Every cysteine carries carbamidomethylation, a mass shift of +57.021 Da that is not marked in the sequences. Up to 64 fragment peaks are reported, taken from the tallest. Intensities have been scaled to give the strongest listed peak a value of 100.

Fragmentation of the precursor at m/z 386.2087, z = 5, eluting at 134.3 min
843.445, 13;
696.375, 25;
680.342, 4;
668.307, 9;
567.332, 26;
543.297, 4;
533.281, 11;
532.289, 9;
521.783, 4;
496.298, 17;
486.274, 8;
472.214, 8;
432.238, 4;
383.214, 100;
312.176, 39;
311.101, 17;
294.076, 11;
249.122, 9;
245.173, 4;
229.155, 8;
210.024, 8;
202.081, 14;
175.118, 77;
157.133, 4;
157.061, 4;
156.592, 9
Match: SNVDRAEIAKFEALAHR (almost certain)
Elemental formula: C83H135N27O26; Precursor mass error: -0.0 ppm; Explained intensity: 75%; Cleavages seen: 9 of 16; Source protein: Ubiquinone biosynthesis O-methyltransferase (ubiG, Q88M10); Neutral mass: 1926.007 Da
Labelled peaks:
ion	m/z
y1	175.118
y2	312.176
y2²⁺	156.592
y3	383.214
y4	496.298
y5	567.332
y6	696.375
y7	843.445
y8²⁺	486.274
b2	202.081
internal DRAE	472.214

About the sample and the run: Material from Pseudomonas putida KT2440 was analysed. Conditions of this sample: strain: PaW85 (KT2440 isogenic); material: whole cells; genotype: rluA deletion; medium: M9 glucose + casamino acids; time: mid-log phase. Proteins were subjected to digestion with trypsin. The instrument used was LTQ Orbitrap XL.